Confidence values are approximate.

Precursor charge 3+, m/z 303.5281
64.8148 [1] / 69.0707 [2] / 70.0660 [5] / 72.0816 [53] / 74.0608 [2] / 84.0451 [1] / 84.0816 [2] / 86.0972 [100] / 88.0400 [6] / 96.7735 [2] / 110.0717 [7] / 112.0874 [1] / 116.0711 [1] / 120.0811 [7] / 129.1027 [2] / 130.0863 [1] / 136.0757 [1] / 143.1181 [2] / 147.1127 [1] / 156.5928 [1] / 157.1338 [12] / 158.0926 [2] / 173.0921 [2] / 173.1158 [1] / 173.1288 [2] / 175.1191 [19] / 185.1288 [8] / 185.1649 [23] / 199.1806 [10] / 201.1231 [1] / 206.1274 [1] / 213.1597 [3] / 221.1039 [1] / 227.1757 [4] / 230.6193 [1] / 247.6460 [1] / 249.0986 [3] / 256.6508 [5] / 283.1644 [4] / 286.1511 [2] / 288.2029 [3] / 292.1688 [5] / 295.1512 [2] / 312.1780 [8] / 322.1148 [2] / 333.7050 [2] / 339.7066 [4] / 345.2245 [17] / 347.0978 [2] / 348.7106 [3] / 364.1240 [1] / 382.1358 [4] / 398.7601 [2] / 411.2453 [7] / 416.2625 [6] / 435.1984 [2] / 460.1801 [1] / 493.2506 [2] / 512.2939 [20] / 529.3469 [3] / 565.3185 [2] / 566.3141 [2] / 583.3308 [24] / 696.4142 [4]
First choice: VILATVHR
Conf.: good
Other possibilities: VLLATVHR [speculative]
The I/L forms fit the peaks equally well.
Molecular formula: C41H73N13O10
Backbone bonds with an ion: 6 of 7
Matched peaks (best match): 72.08 = immonium V, 74.06 = immonium T, 86.10 = immonium L/I, 110.07 = immonium H, 112.09 = immonium R-NH3, 156.59 = y2(2+), 157.13 = internal LA-CO, 158.09 = y1-NH3, 173.09 = internal AT, 173.13 = internal TV-CO, 175.12 = y1, 185.13 = internal LA, 185.16 = a2, 199.18 = internal IL-CO, 201.12 = internal TV, 206.13 = y3(2+), 213.16 = b2, 227.18 = internal IL, 247.65 = y4-H2O(2+), 256.65 = y4(2+), 283.16 = y5-H2O(2+), 292.17 = y5(2+), 295.15 = y2-NH3, 312.18 = y2, 339.71 = y6-H2O(2+), 348.71 = y6(2+), 411.25 = y3, 512.29 = y4, 565.32 = y5-H2O, 583.33 = y5, 696.41 = y6

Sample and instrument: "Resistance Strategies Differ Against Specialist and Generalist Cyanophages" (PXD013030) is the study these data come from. Recorded for this sample: organism: Synechococcus; treatment: cyanophage infection. Proteins were subjected to digestion with trypsin. Measured on Q Exactive (HCD).